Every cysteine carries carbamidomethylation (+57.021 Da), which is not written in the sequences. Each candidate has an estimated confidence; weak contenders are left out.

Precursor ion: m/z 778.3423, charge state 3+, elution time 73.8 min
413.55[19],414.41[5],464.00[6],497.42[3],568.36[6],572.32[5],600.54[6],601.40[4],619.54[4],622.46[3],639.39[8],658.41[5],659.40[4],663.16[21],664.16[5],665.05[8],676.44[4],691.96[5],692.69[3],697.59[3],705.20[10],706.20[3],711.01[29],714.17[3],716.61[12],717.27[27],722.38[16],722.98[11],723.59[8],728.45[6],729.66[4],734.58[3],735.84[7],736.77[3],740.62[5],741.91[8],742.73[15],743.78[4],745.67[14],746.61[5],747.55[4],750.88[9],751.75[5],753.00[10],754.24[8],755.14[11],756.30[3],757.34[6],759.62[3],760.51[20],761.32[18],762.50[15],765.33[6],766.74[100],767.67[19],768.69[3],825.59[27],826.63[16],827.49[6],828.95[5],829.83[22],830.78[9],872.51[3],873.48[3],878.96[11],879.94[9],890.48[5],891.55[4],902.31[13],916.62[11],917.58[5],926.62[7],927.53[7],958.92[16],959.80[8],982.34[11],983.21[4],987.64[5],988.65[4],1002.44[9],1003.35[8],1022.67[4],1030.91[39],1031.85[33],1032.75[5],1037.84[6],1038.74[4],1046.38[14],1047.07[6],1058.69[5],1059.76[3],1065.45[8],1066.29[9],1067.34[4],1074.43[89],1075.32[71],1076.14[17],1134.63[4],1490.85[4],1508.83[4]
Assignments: 1074.43 y20^2 | 1030.91 y19^2 | 825.59 y8 | 829.83 y15^2 | 413.55 y8^2 | 722.38 y13^2 | 958.92 y17^2 | 826.63 y8 M+1 | 878.96 y16^2 | 755.14 b14^2 | 1002.44 y18^2 | 665.05 y12^2 | 728.45 y7 | 572.32 y5 | 890.48 b9 | 676.44 b7 | 1134.63 b11
Proposed sequence: GQSGSCVDVN(deam)ECLTPGVCAHGK [highly likely, 90%]
PTMs: deamidation on N10; Elemental formula: C92H149N29O36S3; Theoretical neutral mass: 2331.9882 Da; Bond coverage: 12 of 21; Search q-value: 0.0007; Precursor neutral mass: 2332.005 Da

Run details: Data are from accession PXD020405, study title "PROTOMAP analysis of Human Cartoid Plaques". In terms of species, the sample is from Homo sapiens. Proteolysis: trypsin. Fragmentation: CID. Fragment masses are of low resolution, good to about 0.5 m/z.